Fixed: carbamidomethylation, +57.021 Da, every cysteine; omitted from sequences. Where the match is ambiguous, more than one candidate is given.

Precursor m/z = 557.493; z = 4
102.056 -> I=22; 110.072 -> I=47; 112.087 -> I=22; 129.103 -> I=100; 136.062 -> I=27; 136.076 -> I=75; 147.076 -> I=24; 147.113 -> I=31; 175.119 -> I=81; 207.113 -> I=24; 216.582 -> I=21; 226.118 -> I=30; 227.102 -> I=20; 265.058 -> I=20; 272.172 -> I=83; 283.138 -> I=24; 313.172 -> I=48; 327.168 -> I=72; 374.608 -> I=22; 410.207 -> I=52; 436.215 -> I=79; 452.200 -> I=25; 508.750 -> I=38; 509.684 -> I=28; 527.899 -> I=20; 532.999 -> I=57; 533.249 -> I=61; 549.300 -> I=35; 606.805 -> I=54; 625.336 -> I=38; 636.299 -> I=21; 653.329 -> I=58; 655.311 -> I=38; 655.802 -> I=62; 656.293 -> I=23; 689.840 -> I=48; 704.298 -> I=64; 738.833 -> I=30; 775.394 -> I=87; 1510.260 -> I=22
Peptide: no confident match

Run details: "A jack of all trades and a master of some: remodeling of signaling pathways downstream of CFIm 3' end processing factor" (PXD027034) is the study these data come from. Sample species: Homo sapiens. Experimental condition: material: cultured cells (cell line). For these measurements the instrument was Q Exactive HF.